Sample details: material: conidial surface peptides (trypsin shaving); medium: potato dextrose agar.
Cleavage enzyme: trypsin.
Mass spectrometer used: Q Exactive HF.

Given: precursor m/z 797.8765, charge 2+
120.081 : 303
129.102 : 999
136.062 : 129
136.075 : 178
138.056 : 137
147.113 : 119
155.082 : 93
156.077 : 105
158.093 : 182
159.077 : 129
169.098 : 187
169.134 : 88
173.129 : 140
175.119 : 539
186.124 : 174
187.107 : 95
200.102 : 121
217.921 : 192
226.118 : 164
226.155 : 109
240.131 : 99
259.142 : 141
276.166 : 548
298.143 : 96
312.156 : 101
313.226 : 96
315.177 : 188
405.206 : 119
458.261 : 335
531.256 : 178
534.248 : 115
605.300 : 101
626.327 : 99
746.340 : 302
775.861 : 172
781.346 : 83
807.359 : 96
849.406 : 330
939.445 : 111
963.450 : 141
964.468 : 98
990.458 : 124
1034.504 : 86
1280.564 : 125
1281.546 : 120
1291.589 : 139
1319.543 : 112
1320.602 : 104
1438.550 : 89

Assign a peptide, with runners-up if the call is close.
TGRSETNPFAEETR - 99%

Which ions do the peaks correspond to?
120.081 (F immonium); 158.093 (y1-NH3); 159.077 (b2); 175.119 (y1); 259.142 (y2-NH3); 276.166 (y2); 315.177 (b3); 405.206 (y3); 531.256 (b5); 534.248 (y4); 746.340 (b7); 849.406 (y7); 963.450 (y8); 990.458 (b9); 1280.564 (y11)